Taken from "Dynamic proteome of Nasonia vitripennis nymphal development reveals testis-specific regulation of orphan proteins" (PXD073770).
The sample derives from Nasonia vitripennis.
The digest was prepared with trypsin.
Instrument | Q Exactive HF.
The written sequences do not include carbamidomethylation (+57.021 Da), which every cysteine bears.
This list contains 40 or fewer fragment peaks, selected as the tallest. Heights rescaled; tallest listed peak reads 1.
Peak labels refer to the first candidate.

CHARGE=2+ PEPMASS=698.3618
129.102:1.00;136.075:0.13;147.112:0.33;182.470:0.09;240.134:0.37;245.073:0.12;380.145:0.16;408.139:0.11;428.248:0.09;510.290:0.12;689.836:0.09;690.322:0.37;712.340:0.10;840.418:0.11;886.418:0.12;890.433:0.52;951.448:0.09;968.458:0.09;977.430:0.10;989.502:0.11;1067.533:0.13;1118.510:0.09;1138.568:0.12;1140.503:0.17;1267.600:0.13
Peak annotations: y1-H2O at 129.102; Imm-Y at 136.075; y1 at 147.112; b2-H2O at 240.134; b4 at 428.248; y4 at 510.290; p-NH3^2 at 689.836; y6 at 712.340; y7 at 840.418; b8 at 886.418; y8-NH3 at 951.448; y8 at 968.458; y9 at 1067.533; b10-H2O at 1118.510; y10 at 1138.568; y11 at 1267.600
Best match: KEAVQQSDYSLK [99%]
Error: +3.5 ppm
Bonds covered: 8 of 11
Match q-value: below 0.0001